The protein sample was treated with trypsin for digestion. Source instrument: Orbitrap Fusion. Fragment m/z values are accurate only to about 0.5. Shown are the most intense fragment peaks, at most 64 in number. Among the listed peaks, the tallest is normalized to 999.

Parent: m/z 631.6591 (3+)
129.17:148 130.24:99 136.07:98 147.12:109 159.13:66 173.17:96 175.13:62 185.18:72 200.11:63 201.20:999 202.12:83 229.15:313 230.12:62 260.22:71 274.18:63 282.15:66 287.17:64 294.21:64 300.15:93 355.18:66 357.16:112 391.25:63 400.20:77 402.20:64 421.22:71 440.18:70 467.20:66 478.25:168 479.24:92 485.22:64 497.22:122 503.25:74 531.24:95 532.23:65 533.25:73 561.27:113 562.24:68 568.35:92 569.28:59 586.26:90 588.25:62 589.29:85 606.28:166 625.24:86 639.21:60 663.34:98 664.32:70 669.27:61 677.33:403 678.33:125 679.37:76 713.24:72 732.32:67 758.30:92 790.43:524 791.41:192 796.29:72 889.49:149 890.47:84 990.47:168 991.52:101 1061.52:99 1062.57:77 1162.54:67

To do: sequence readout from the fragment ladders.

The precursor sits at m/z 631.6591 with charge 3+, so the neutral mass is 1891.955 Da.

y-ion ladder, read starting at the C-terminus, from H2O plus a proton (19.018):
y1 147.12: +128.10 = K/Q
y2 260.22: +113.10 = L/I
y3 391.25: +131.03 = M
y4 478.25: +87.00 = S
y5 606.28: +128.03 = K/Q
y6 677.33: +71.05 = A
y7 790.43: +113.10 = L/I
y8 889.49: +99.06 = V
y9 990.47: +100.98 = T
y10 1061.52: +71.05 = A
y11 1162.54: +101.02 = T
Last y ion to whole peptide (MH+): 730.42 = residues left unassigned

b ions, from the N-terminus, starting at a proton (1.007):
b2 229.15: +228.14 = tentatively D + L/I, or E + V, or M + P, or N + N, order unknown
b3 300.15: +71.00 = A
b4 357.16: +57.01 = G

Between the cleavages of b 357.16 and y 1162.54, by the precursor mass: 374.27 = residues left unassigned

These steps get as far as <228.14>AG<374.27>TATVLA(K/Q)SML(K/Q), leaving the gaps open. Each L may be isoleucine.

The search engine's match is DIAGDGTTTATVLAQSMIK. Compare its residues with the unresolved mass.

228.14: DI, 228.111 by calculation
374.27: DGTT, 374.144 by calculation
The peptide's calculated mass is 1891.956 Da.

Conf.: 99%
Fragment matches: a2 201.20, y7 790.43, y6 677.33, b2 229.15, y7 iso1 791.41, y9 990.47, y4 478.25, y5 606.28, y8 889.49, y1-H2O 129.17, y6 iso1 678.33, b4 357.16, y1 147.12, y9 iso1 991.52, y10 1061.52, y10(2+) 531.24, b3 300.15, y5-NH3 589.29, y8 iso1 890.47, y10 iso1 1062.57, b8-H2O 713.24, y2 260.22, y11 1162.54, b3-H2O 282.15, y3 391.25, y5-H2O 588.25